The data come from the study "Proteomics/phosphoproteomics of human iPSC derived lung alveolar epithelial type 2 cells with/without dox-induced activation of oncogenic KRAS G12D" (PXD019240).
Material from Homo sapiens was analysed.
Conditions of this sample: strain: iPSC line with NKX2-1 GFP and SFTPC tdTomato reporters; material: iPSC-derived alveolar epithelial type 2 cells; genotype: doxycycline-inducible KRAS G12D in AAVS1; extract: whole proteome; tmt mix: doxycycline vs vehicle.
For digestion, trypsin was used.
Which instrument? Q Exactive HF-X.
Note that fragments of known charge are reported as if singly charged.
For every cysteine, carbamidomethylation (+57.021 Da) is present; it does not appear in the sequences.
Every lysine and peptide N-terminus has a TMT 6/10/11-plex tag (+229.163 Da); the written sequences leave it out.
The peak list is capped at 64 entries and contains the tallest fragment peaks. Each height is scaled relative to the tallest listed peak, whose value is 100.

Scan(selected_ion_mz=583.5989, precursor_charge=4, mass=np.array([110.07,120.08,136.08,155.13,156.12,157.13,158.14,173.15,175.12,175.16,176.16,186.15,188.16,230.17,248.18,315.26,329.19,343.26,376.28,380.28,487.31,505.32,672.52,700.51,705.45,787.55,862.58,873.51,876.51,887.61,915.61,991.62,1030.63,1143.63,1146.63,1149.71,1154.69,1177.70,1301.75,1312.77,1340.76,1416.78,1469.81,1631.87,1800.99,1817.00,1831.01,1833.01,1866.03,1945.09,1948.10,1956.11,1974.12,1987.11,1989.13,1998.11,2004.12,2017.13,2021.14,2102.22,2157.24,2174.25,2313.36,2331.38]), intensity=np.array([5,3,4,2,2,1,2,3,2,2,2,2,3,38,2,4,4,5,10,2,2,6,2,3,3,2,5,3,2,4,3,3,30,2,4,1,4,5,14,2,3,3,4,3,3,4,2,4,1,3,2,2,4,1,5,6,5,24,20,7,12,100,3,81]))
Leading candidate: IKSQDFYEKEK
Estimated confidence: very strong, 99%
Modified residues: only the fixed ones
Elemental formula: C96[13C]16H179N19[15N]4O29
Precursor mass error: +0.3 ppm
Intensity explained: 50%
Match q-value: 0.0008
Precursor neutral mass: 2330.366 Da
Order not shown by the fragments: none
Fragment annotation:
| m/z | ion |
|---|---|
| 376.28 | y(1) |
| 505.32 | y(2) |
| 862.58 | y(3) |
| 991.62 | y(4) |
| 1154.69 | y(5) |
| 1301.75 | y(6) |
| 1416.78 | y(7) |
| 1631.87 | y(9) |
| 1989.13 | y(10) |
| 343.26 | b(1) |
| 700.51 | b(2) |
| 787.55 | b(3) |
| 915.61 | b(4) |
| 1030.63 | b(5) |
| 1177.70 | b(6) |
| 1340.76 | b(7) |
| 1469.81 | b(8) |
| 1956.11 | b(10) |
| 487.31 | y(2)-H2O |
| 315.26 | a(1) |
| 672.52 | a(2) |
| 887.61 | a(4) |
| 1149.71 | a(6) |
| 1312.77 | a(7) |
| 2331.38 | precursor |
| 120.08 | imm F |
| 136.08 | imm Y |
| 230.17 | tag ion |